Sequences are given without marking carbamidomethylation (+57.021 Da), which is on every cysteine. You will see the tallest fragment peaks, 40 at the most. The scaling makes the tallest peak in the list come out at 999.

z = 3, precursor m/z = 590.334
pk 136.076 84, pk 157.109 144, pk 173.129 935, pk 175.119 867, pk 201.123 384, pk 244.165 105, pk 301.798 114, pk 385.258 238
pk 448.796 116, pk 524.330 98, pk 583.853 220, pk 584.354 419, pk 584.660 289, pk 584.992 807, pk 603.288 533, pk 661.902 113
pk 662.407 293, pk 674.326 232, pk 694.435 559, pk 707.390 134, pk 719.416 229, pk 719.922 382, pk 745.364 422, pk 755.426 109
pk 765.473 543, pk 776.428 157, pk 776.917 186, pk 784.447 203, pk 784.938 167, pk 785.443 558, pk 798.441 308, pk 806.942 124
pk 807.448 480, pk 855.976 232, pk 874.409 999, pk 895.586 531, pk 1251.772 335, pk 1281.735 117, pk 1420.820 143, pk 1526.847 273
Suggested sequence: RSLMDAAEIAGLRPLR
Conf.: 0.99
Close rivals: none
Explained intensity: 57%
Bond coverage: 8 of 15
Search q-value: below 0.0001
Species: Sordaria macrospora
Measured neutral mass: 1767.980 Da
Order not fixed by the main ion series: S2-M4, I9-R13, P14-L15
Explained peaks:
- 157.109: y1-H2O
- 173.129: SL-CO internal
- 175.119: y1
- 201.123: SL internal
- 385.258: y3
- 524.330: y4-NH3
- 583.853: y11++
- 584.660: precursor-NH3+++
- 603.288: b5
- 674.326: b6
- 694.435: y6-NH3
- 745.364: b7
- 765.473: y7-NH3
- 798.441: y15-NH3++
- 806.942: y15++
- 874.409: b8
- 895.586: y8
- 1281.735: y12

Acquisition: Source organism: Sordaria macrospora. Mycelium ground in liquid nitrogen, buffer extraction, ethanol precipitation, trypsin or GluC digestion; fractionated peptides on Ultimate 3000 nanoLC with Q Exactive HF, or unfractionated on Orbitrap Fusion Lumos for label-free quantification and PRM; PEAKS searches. Sample details: strain: R19027 (wild type); genotype: wild type; genome: PRJNA391581; material: mycelium; time: 7 days; medium: BMM liquid medium; method: trypsin digestion, pH 8. Cleaved with trypsin.